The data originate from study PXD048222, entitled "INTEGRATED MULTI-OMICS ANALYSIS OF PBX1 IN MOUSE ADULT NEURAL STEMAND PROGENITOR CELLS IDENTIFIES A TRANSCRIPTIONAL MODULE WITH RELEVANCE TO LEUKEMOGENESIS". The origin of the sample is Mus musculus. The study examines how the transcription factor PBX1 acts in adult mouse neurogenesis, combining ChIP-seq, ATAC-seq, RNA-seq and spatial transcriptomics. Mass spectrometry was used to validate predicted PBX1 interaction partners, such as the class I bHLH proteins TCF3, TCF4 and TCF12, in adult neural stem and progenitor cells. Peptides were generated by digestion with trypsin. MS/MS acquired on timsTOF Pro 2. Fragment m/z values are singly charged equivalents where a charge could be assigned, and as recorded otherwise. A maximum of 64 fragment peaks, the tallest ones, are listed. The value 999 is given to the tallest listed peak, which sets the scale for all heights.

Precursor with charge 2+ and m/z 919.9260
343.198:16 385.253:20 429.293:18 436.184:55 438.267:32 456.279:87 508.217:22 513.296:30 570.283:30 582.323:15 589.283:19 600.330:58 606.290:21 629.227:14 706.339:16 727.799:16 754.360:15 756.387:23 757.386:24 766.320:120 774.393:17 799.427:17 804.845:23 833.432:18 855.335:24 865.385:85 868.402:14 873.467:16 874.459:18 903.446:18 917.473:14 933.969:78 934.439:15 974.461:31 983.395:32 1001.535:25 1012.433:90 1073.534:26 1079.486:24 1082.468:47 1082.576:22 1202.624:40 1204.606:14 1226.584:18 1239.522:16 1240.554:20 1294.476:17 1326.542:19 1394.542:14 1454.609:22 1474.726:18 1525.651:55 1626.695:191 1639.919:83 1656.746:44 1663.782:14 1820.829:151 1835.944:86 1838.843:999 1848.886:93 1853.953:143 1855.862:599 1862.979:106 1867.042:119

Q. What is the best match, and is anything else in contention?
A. VLTAAGSC[Carbamidomethyl]DVVC[Carbamidomethyl]VAC[Carbamidomethyl]EK 99%

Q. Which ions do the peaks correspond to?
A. 436.184 [y3] | 438.267 [b5-H2O] | 456.279 [b5] | 513.296 [b6] | 582.323 [b7-H2O] | 600.330 [b7] | 606.290 [y5] | 727.799 [y13^2+] | 766.320 [y6] | 804.845 [y15-H2O^2+] | 865.385 [y7] | 974.461 [b10] | 1073.534 [b11] | 1079.486 [y9] | 1239.522 [y10] | 1326.542 [y11] | 1454.609 [y13] | 1525.651 [y14] | 1626.695 [y15] | 1838.843 [precursor]

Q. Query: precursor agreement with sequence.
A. Calculation gives m/z 919.9259, hence an error of +0.1 ppm.

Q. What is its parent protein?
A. Protein HIRA (Hira, Q61666), residues 736 to 752.

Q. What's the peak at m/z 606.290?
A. m/z 606.290, ion y5, the last 5 residues (VACEK), charge 1+.